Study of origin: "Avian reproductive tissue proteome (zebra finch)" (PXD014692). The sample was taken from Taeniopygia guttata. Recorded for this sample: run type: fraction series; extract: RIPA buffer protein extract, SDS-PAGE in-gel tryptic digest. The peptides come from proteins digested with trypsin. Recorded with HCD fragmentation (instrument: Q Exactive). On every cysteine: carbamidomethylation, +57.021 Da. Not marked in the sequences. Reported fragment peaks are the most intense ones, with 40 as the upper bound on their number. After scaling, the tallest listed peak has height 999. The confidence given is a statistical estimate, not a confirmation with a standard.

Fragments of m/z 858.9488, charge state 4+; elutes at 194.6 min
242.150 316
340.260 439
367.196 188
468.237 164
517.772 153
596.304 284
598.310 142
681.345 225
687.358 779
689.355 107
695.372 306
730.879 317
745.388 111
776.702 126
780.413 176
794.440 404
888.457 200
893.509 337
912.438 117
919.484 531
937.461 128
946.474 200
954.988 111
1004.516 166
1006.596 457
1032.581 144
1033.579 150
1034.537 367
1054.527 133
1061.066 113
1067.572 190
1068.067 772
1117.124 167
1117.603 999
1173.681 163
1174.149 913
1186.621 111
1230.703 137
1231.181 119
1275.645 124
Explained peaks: {"367.196": "y3 +YGK", "596.304": "y5 +TQ", "695.372": "y6 +V", "794.440": "y7 +V", "893.509": "y8 +V", "1006.596": "y9 +L", "468.237": "b8^2", "1034.537": "b9 +V", "517.772": "b9^2", "681.345": "b12^2 +PTE", "730.879": "b13^2 +V", "780.413": "b14^2 +V", "946.474": "b17^2 +CTA", "937.461": "b17-18^2"}
Assignment: QREEVVHGVPTEVVCTAFSNSVLVVVTQYGK selected as M+1
Confidence: 0.85
Next best: QREEVVHGVPTEVVCTAFSN[+0.9840]SVLVVVTQYGK, 0.05
The 1 Da shift has two readings: isotope or deamidation.
PTMs: only the fixed ones; Molecular formula: C151H243N41O48S; Theoretical neutral mass: 3430.7555 Da; Intensity explained: 33%; Backbone bonds with an ion: 12 of 30; Observed mass: 3431.766 Da (M+1 peak)